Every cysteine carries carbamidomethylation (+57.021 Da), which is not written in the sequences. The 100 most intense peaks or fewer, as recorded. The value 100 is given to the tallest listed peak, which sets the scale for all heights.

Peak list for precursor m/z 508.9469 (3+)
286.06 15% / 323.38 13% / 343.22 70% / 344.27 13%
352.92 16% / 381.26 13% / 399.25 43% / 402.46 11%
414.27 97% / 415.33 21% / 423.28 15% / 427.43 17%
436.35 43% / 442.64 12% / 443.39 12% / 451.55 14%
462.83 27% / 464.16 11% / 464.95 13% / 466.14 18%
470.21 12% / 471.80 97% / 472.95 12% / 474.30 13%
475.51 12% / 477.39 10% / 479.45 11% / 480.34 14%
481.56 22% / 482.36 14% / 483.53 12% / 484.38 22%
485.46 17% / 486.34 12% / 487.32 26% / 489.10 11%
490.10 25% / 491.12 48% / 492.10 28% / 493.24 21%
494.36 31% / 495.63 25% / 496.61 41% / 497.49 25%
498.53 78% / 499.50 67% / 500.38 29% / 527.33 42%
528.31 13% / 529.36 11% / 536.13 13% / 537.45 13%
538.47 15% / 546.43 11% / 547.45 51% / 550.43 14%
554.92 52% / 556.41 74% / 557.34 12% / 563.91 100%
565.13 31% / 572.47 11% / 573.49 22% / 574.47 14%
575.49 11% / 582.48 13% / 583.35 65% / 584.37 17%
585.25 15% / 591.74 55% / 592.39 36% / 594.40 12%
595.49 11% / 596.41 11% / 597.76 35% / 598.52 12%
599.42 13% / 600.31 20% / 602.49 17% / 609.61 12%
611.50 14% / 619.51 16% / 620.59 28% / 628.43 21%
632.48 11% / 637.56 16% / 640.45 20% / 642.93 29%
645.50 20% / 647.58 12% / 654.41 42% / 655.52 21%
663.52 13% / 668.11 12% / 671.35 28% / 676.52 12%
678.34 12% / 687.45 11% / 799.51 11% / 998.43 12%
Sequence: GDLLLAANETLAPAR
Confidence: confident, 99%
Also possible: none
Molecular formula: C66H113N19O22; Calculated mass: 1523.8308 Da; Intensity explained: 40%; Cleavages seen: 9 of 14; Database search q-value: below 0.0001; Observed mass: 1523.819 Da; Order not fixed by the main ion series: G1-L3, L5-A6, N8-E9, A14-R15
Ions assigned:
b3 286.06
y3 343.22
b4-H2O 381.26
b4 399.25
y4 414.27
y4 isotope 415.33
y8 2+ 436.35
y9 2+ 471.80
b5-H2O 494.36
y5 527.33
y5 isotope 528.31
b11-H2O 2+ 547.45
b11 2+ 556.41
y11 2+ 563.91
b6 583.35
b6 isotope 584.37
b12 2+ 591.74
y12 2+ 620.59
y6 628.43
b13 2+ 640.45
b7 654.41
b7 isotope 655.52
b10 998.43

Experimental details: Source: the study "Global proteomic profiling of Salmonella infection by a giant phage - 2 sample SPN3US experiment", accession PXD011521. Peptides were generated by digestion with trypsin. Which instrument? LTQ Orbitrap Velos. The fragment scans are low resolution (about ±0.5 m/z).